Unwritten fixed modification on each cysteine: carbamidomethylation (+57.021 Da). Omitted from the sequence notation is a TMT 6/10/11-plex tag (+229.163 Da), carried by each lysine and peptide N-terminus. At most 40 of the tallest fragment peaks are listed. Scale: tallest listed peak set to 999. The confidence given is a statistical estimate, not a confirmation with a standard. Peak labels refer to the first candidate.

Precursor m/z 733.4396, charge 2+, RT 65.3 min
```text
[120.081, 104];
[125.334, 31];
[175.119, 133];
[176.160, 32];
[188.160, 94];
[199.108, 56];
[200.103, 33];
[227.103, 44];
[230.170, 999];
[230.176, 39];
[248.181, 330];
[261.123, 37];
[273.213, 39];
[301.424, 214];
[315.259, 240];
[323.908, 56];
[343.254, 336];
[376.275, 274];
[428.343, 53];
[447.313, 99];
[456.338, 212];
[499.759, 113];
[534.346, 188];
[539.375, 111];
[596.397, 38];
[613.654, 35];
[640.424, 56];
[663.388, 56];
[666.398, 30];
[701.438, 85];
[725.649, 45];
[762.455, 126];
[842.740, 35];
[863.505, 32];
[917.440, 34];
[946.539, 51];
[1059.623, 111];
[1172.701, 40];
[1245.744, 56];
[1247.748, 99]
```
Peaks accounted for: 376.28 y1 +K, 447.31 y2 +A, 534.35 y3 +S, 663.39 y4 +E, 762.46 y5 +V, 863.51 y6 +T, 343.25 b1 +L, 456.34 b2 +L, 946.54 y7-CH4SO, 1059.62 y8-CH4SO, 539.38 b3-CH4SO, 640.42 b4-CH4SO, 315.26 a1, 428.34 a2, 701.44 prec-CH4SO++, 230.17 whole tag
Peptide: LLM[+15.9949]TVESAK
Certainty: confident
Other possibilities: none
Mods: oxidation on M3
Calculated monoisotopic mass: 1464.8627 Da
Intensity explained: 63%
Bond coverage: 8 of 8
Source protein: Actin-histidine N-methyltransferase (Setd3, Q91WC0)
Position in protein: 127-135
Protein's organism: Mus musculus

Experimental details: Biological source: Mus musculus. Experimental condition: run type: fraction series; material: hippocampus; time: 12 months of age; extract: RIPA-insoluble fraction (8 M urea, 2% SDS); tmt mix: wild type and N40K transgenic; fraction: 30. enzyme=trypsin. MS2 spectra: HCD, acquired on Q Exactive HF.